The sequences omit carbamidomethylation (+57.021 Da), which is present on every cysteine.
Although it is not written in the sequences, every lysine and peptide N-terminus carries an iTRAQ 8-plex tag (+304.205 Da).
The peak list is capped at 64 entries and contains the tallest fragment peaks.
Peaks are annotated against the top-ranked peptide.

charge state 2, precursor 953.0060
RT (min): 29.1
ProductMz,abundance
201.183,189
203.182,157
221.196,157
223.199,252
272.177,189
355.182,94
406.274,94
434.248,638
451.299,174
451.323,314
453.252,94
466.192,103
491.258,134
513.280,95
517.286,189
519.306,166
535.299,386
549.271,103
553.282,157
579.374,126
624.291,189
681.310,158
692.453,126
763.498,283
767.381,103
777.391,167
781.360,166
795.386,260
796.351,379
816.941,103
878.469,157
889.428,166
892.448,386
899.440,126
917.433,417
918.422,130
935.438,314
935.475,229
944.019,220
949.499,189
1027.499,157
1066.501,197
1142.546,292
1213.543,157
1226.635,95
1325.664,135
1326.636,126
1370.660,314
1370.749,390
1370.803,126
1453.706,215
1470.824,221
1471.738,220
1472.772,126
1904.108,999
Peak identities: 451.323 [y1+ +K] | 579.374 [y2+ +Q] | 692.453 [y3+ +I] | 763.498 [y4+ +A] | 1370.749 [y9+] | 434.248 [b1+ +E] | 535.299 [b2+ +T] | 1027.499 [b6+] | 1142.546 [b7+ +D] | 1213.543 [b8+ +A] | 1326.636 [b9+ +I] | 517.286 [b2-H2O+] | 777.391 [b4-H2O+] | 878.469 [b5-H2O+] | 944.019 [prec-H2O++]
Assignment: ETPYTMDAIQK, probability 0.99
Theoretical neutral mass: 1904.0175 Da; Precursor error: -10.5 ppm; Intensity explained: 31%; Species: Felis catus; Measured neutral mass: 1903.997 Da; Stretches of unproven order: P3-M6

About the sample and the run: Sampled organism(s): Felis catus. Experimental condition: time: 7 days post-infection. The sample was digested using trypsin. MS used: TripleTOF 5600.